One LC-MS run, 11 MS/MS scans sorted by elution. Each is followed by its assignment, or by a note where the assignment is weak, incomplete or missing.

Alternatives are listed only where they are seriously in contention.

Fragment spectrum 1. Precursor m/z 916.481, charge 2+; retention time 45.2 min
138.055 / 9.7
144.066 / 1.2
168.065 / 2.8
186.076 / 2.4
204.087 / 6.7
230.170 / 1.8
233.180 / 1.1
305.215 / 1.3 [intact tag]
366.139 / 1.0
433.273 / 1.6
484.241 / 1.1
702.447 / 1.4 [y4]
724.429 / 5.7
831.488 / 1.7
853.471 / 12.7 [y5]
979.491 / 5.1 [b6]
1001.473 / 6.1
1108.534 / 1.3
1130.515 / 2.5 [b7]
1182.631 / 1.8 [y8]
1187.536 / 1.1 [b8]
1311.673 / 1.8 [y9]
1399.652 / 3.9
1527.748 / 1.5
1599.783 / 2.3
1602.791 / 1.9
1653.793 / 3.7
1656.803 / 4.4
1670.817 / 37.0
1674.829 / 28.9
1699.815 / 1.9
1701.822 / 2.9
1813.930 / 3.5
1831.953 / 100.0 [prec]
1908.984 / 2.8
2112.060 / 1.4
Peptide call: (tmtpro)-SEETLDEGPPK(tmtpro) + a sodium ion in place of a proton (+21.982 Da) (site open)
Confidence in the match: 0.40
Not ruled out: other, 0.60
Precursor neutral mass: 1830.947 Da

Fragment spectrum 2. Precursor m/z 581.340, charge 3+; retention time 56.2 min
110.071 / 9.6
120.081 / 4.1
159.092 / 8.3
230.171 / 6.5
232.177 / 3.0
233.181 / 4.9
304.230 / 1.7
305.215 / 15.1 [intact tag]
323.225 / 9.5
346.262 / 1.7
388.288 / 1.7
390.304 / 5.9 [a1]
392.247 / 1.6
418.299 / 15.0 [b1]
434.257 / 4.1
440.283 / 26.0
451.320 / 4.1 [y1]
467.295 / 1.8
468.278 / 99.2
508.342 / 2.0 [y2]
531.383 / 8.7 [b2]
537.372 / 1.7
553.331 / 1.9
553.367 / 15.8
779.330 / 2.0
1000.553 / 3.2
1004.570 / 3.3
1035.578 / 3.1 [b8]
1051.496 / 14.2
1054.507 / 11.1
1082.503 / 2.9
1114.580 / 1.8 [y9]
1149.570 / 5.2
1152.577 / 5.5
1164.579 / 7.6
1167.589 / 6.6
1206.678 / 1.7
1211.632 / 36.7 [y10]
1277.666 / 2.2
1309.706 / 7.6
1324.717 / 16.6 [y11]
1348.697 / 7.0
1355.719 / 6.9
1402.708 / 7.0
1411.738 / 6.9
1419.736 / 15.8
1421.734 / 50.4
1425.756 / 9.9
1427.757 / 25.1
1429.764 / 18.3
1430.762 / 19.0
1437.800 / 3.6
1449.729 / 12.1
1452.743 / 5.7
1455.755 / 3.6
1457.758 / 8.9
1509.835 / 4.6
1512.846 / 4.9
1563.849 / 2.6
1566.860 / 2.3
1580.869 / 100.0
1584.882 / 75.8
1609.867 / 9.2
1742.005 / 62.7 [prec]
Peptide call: (tmtpro)-ILPGGAAEQAGK(tmtpro) + a sodium ion in place of a proton (+21.982 Da) (site open)
Confidence in the match: 0.40
Not ruled out: other, 0.60
Precursor neutral mass: 1740.998 Da

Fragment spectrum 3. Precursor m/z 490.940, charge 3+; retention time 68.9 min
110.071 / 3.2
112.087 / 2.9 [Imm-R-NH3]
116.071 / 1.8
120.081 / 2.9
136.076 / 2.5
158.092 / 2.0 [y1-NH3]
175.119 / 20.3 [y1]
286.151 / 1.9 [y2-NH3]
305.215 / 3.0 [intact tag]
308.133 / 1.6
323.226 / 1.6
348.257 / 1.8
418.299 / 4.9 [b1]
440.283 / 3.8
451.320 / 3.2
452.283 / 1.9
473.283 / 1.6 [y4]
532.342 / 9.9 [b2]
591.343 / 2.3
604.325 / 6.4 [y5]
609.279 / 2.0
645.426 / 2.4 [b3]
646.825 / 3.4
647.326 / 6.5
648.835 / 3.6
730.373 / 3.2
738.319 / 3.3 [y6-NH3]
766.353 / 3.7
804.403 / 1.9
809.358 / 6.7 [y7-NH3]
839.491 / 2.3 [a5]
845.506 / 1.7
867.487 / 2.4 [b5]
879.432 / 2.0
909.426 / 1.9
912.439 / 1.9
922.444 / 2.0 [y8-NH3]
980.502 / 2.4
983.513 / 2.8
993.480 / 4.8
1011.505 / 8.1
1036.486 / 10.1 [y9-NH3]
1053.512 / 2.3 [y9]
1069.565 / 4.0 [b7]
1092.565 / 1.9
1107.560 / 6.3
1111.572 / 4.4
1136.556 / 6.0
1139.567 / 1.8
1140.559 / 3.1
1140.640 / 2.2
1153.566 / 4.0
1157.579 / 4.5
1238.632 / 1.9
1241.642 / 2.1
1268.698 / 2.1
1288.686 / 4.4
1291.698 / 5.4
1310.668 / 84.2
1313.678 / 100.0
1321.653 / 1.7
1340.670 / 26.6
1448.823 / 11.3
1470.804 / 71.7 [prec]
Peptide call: (tmtpro)-INIAEMAVQR + a sodium ion in place of a proton (+21.982 Da) (site open)
Confidence in the match: 0.90
Precursor neutral mass: 1469.798 Da

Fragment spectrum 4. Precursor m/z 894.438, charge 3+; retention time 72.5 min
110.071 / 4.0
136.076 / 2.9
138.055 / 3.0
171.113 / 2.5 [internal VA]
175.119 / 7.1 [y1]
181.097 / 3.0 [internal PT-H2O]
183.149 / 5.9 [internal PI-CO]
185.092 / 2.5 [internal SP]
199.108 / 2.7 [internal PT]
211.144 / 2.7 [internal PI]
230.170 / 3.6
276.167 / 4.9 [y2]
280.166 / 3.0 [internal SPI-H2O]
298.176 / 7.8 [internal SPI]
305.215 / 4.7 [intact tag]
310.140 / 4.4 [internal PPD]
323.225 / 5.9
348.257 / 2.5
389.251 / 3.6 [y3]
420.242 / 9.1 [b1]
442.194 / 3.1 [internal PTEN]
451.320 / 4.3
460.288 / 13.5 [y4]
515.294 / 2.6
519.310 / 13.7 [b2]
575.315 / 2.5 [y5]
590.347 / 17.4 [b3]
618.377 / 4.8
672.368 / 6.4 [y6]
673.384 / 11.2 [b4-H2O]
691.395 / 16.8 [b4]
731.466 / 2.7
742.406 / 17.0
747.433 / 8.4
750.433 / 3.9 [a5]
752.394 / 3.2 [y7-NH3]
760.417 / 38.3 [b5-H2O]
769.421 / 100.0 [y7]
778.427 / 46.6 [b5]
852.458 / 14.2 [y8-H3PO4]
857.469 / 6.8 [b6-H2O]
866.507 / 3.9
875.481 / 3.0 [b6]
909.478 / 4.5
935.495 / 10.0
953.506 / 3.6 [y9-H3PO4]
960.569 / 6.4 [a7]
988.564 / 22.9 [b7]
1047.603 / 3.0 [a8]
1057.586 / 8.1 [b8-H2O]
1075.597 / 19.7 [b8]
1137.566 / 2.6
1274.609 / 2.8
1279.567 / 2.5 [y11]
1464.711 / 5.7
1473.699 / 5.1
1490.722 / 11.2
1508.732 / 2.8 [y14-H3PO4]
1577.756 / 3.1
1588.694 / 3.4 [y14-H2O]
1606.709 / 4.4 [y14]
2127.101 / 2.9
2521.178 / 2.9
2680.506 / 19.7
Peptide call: (tmtpro)-DVATSPISPTENNTT(ph)PPDALTR
Confidence in the match: 0.95
Chemical formula: C104[13C]7H183N28[15N]2O44P
Precursor neutral mass: 2680.292 Da
Order taken from the database: P9-E11, N12-T15

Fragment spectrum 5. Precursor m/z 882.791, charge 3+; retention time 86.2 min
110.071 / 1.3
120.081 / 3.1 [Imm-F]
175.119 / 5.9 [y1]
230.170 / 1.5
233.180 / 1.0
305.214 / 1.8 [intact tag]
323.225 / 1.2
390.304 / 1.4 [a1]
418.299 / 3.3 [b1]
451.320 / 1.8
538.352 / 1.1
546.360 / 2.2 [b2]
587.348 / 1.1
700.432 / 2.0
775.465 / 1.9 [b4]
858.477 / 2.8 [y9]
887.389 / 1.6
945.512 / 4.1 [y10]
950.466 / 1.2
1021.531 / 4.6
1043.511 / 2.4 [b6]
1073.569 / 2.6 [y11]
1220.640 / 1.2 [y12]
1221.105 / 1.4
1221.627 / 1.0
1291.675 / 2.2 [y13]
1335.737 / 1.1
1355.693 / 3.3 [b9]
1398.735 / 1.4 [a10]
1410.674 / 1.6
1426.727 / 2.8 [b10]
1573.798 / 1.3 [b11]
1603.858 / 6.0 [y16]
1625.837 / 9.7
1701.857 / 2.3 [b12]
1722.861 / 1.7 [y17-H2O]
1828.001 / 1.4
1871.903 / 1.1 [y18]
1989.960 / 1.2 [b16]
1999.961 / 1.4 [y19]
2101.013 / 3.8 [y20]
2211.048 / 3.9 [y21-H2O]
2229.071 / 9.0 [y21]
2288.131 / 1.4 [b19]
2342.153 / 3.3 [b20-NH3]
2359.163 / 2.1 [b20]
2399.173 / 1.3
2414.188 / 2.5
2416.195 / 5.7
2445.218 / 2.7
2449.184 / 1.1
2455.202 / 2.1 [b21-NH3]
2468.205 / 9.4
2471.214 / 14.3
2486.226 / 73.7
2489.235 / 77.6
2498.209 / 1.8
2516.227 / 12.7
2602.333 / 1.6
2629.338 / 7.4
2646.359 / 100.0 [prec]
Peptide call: (tmtpro)-IQTQMDVVNAFQSGGSIQGALR with a sodium ion in place of a proton (+21.982 Da) (unlocalised)
Confidence in the match: 0.90
Precursor neutral mass: 2645.351 Da

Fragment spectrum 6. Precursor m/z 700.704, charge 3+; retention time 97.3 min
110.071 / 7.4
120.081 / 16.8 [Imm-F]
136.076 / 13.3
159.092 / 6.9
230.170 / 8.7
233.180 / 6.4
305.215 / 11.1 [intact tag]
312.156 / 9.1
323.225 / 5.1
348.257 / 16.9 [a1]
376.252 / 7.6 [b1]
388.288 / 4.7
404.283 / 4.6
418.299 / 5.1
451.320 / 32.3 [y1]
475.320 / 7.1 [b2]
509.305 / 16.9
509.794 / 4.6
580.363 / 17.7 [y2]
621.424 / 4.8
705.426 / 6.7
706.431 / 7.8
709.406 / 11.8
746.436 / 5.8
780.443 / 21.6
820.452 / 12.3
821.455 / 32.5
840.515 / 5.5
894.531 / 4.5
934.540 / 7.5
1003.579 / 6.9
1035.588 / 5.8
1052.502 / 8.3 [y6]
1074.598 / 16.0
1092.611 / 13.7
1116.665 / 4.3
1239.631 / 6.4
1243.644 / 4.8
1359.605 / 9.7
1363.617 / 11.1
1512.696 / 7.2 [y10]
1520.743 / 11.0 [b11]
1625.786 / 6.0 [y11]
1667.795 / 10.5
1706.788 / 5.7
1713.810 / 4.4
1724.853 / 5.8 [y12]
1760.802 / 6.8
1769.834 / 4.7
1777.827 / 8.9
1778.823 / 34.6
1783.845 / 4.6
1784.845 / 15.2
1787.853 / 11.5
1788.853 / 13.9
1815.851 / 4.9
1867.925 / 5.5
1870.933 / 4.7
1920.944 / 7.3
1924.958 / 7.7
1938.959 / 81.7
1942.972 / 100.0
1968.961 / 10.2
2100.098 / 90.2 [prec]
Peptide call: (tmtpro)-AVISLMEMGFDEK(tmtpro) with a sodium ion in place of a proton (+21.982 Da); the site is not settled
Confidence in the match: 0.55
Not ruled out: other, 0.45
Precursor neutral mass: 2099.090 Da

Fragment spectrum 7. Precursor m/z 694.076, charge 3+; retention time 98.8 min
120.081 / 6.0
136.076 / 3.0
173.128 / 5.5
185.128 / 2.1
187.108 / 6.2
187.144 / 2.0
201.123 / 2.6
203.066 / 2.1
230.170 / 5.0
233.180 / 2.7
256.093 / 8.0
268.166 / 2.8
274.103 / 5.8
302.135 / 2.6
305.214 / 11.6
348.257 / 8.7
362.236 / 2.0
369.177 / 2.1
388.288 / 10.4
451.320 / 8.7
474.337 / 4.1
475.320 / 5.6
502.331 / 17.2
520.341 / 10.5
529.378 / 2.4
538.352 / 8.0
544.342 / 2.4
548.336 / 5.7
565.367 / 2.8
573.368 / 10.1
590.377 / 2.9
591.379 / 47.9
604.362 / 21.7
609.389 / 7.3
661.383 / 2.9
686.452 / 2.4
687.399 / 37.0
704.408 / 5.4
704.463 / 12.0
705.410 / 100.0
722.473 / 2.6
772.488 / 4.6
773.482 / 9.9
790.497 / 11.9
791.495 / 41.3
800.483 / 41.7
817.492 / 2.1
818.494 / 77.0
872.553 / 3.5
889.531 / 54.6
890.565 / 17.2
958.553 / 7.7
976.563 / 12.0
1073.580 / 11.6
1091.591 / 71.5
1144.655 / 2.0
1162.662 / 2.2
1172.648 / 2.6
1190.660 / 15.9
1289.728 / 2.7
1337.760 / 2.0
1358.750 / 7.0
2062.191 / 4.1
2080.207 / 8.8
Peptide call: no reliable match
Precursor neutral mass: 2079.206 Da

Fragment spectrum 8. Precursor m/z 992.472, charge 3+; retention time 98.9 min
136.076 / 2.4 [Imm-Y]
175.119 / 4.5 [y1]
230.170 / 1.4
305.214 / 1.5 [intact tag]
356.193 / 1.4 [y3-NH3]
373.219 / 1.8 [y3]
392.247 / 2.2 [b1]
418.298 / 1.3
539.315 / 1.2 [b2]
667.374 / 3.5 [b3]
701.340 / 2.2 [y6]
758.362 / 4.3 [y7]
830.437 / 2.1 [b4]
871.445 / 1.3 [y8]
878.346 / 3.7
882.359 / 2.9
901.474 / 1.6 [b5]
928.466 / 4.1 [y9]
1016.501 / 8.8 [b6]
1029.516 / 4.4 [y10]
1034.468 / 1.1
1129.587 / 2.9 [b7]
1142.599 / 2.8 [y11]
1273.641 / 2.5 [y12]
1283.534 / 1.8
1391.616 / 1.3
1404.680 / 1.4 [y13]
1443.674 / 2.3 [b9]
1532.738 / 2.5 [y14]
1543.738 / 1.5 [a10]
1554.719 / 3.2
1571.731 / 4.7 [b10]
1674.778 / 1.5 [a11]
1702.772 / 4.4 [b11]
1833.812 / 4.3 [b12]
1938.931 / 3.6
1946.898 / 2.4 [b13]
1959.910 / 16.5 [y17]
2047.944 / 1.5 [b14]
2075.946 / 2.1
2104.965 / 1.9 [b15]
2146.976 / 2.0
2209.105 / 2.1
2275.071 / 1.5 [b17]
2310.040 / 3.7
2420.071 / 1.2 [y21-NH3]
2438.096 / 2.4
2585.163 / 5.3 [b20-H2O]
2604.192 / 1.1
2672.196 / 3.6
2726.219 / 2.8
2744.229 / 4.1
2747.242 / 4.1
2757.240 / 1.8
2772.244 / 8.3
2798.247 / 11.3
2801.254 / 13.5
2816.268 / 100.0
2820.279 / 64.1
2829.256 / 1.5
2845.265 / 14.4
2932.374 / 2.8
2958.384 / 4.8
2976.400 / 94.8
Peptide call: (tmtpro)-SFQYADIYEQMMLTGLGPAC(cam)PTR with a sodium ion in place of a proton (+21.982 Da); the site is not settled
Confidence in the match: 0.90
Precursor neutral mass: 2974.394 Da

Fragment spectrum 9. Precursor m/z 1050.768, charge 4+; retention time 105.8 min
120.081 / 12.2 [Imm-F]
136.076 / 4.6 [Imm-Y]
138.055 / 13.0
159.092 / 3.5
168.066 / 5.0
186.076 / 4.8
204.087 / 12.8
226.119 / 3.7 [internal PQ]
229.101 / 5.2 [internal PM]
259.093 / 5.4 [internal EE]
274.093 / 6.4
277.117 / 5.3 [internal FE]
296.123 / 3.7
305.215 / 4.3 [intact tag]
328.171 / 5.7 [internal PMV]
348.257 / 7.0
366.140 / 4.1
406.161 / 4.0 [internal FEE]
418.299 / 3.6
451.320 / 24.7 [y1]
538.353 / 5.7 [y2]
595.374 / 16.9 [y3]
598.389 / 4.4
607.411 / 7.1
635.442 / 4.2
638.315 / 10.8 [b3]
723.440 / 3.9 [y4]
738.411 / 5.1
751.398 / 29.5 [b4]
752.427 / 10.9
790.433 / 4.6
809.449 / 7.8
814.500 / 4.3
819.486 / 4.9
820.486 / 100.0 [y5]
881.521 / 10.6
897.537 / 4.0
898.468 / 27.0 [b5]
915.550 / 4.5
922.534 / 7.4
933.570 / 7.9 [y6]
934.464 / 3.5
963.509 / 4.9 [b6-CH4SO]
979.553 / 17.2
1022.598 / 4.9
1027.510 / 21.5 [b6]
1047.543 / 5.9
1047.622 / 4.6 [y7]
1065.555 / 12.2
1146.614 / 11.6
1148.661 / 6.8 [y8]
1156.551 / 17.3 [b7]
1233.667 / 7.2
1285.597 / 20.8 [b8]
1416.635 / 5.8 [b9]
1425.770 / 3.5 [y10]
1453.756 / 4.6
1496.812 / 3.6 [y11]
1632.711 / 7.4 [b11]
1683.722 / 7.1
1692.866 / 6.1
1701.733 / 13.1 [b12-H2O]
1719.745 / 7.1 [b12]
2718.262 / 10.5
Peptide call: (tmtpro)-N(deam)M(ox)ALFEEEMDTSPMVSSLLSGLANYTNLPQGSK(tmtpro)
Confidence in the match: 0.98
Chemical formula: C169[13C]14H293N39[15N]4O62S3
Precursor neutral mass: 4199.043 Da
Order taken from the database: N1-A3, D10-T11, P13-L22, N24-Y25

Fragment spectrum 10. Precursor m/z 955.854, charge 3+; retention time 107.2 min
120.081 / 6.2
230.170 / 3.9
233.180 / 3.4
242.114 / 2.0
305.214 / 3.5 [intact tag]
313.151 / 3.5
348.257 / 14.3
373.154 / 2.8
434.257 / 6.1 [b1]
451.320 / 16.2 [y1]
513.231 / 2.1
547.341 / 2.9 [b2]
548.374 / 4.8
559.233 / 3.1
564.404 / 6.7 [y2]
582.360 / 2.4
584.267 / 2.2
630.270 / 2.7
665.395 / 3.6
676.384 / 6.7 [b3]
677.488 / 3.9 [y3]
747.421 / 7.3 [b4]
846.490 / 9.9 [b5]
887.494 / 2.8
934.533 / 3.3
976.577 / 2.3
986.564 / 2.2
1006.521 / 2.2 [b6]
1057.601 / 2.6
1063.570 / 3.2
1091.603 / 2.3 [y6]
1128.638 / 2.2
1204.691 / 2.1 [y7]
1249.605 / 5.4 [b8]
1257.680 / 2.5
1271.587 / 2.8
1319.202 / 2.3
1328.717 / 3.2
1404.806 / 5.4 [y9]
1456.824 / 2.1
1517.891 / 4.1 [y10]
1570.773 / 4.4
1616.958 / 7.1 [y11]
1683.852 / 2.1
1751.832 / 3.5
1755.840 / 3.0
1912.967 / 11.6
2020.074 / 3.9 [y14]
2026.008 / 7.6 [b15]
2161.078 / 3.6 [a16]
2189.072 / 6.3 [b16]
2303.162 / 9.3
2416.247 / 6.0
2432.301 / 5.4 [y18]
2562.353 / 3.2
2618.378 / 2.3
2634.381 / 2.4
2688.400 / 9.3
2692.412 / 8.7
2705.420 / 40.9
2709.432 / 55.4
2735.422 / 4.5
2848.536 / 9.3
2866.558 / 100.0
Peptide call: (tmtpro)-ELEAVC(cam)QDVLSLLDNYLIK(tmtpro) with a sodium ion in place of a proton (+21.982 Da) (unlocalised)
Confidence in the match: 0.90
Precursor neutral mass: 2864.540 Da

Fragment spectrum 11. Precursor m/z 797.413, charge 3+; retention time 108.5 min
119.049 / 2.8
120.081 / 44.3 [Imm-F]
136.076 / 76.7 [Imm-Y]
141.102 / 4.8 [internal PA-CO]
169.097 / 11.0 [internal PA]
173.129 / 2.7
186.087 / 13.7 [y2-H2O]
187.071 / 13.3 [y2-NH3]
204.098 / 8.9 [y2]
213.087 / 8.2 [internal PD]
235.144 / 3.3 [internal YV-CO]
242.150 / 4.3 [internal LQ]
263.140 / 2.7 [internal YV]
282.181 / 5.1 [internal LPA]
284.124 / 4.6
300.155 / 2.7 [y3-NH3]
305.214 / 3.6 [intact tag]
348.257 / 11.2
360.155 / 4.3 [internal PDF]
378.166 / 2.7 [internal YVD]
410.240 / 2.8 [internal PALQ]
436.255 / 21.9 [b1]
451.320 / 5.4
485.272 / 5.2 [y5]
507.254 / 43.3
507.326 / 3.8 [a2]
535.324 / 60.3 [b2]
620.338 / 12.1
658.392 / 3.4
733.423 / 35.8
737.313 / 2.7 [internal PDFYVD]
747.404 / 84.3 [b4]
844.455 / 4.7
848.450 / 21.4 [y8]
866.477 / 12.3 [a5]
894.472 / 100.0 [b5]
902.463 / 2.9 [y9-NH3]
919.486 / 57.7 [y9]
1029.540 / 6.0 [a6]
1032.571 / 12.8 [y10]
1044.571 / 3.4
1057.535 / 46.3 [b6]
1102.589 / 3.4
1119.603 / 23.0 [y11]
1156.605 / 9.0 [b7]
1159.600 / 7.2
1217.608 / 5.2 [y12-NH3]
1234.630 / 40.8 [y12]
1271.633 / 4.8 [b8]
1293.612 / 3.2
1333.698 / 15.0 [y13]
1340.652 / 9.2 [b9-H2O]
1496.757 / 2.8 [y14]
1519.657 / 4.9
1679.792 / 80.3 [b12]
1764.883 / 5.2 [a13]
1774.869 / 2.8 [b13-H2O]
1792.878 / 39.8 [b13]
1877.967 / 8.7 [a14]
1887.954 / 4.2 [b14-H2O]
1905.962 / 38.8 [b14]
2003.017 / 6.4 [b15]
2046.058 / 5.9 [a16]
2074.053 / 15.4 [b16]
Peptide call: (tmtpro)-MVPDFYVDSIADLLPALQG plus a sodium ion in place of a proton (+21.982 Da), site not determined
Confidence in the match: 0.90
Precursor neutral mass: 2389.217 Da

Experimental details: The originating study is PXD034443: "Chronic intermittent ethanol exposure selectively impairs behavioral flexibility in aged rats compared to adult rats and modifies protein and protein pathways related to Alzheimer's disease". In terms of species, the sample is from Rattus norvegicus. The sample: material: hippocampus; time: aged (70 weeks old at start); tmt mix: ethanol gavage and water gavage rats; fraction: 9. The digestion used trypsin. The mass spectrometer used for acquisition was Q Exactive HF.